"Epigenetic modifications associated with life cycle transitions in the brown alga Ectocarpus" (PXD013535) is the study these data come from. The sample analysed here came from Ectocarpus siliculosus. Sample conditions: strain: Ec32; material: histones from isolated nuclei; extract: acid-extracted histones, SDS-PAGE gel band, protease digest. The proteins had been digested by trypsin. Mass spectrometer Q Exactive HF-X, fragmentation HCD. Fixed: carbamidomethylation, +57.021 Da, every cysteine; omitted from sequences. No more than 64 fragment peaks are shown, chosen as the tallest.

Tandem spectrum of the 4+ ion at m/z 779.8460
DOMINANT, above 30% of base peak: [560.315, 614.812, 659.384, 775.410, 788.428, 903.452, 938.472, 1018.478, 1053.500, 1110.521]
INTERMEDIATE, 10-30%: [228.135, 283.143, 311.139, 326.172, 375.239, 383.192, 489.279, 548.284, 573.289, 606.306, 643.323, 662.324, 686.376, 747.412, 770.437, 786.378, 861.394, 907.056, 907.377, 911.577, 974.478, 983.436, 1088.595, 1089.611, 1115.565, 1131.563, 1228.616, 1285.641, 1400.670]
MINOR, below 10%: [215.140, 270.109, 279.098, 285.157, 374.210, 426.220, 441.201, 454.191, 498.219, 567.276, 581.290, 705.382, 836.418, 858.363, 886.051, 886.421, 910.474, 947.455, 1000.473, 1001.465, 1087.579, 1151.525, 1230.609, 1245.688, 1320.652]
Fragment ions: nothing assigned
Rank 1: not identified
Precursor neutral mass: 3115.355 Da